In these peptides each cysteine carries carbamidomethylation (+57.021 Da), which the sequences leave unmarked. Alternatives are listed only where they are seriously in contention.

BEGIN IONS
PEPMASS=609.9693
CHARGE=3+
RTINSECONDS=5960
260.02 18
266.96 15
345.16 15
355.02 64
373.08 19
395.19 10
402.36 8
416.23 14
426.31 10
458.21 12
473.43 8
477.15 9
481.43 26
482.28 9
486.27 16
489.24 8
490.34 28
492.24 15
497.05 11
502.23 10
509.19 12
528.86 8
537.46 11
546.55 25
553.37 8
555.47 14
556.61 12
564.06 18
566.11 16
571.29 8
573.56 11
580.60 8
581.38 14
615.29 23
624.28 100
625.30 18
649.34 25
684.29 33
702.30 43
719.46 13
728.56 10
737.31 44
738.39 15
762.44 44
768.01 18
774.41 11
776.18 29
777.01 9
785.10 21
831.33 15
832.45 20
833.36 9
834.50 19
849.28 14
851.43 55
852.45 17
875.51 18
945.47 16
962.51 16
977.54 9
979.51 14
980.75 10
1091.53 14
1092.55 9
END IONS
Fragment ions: y_3 +TFK at 395.19, y_4 +N at 509.19, y_5 +D at 624.28, y_6 +L at 737.31, y_7 +N at 851.43, y_7++ at 426.31, y_8 +Q at 979.51, y_8++ at 490.34, y_9++ +F at 564.06, y_12++ +LES at 728.56, y_13++ +I at 785.10, b_2 +MQ at 260.02, b_3 +I at 373.08, b_4 +L at 486.27, b_5 +E at 615.29, b_6 +S at 702.30, b_8 +FQ at 977.54, b_8++ at 489.24, b_9 +N at 1091.53, b_13++ at 768.01, y_4-NH3 at 492.24, b_6-H2O at 684.29, b_7-H2O at 831.33, a_3 at 345.16, a_4 at 458.21, b_7 or y_14++ at 849.28, y_5 isotope at 625.30, y_6 isotope at 738.39, y_7 isotope at 852.45, b_9 isotope at 1092.55
Best hit: MQILESFQNLDNTFK
Match probability: 0.99
Modifications: none
Precursor mass error: -0.7 ppm
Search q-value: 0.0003
Residues whose order the peaks leave open: M1-Q2, F14-K15

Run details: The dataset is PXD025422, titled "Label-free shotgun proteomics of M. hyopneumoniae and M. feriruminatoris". The study covers Mesomycoplasma hyopneumoniae 232 and Mycoplasma feriruminatoris. The sample: strain: 232; material: cells; medium: Hayflick medium without glucose with 0.5% sodium pyruvate; time: 48 h growth. Proteins were digested with trypsin. Peptides were fragmented with CID and the spectra were recorded on LTQ Orbitrap Velos. Low-resolution MS/MS; allow 0.5 m/z on fragment masses.